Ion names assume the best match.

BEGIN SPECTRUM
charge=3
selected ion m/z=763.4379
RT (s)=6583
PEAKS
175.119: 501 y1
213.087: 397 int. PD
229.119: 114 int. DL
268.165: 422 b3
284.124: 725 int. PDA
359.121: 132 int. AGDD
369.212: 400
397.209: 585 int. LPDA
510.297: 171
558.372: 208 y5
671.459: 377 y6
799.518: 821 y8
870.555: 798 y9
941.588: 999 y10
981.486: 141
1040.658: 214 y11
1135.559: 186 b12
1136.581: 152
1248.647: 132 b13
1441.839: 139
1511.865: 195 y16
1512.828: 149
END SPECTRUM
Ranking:
#1 GPLPDAIIAGDDLVAAGAIAALKR - 0.90
PTMs: none
Calculated monoisotopic mass: 2287.2900 Da
Precursor mass error: +0.8 ppm
Intensity explained: 86%
Bonds covered: 10 of 23
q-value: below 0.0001
Measured neutral mass: 2287.292 Da

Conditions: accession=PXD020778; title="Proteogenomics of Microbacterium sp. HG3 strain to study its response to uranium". Source organism: Microbacterium sp. Proteins were separated by SDS-PAGE, gel bands were excised and digested with trypsin, and peptides were analysed by nanoLC-MS/MS with a 180-min gradient on a Q Exactive HF. Recorded for this sample: strain: HG3. Digest: trypsin. The spectra were recorded on Q Exactive HF.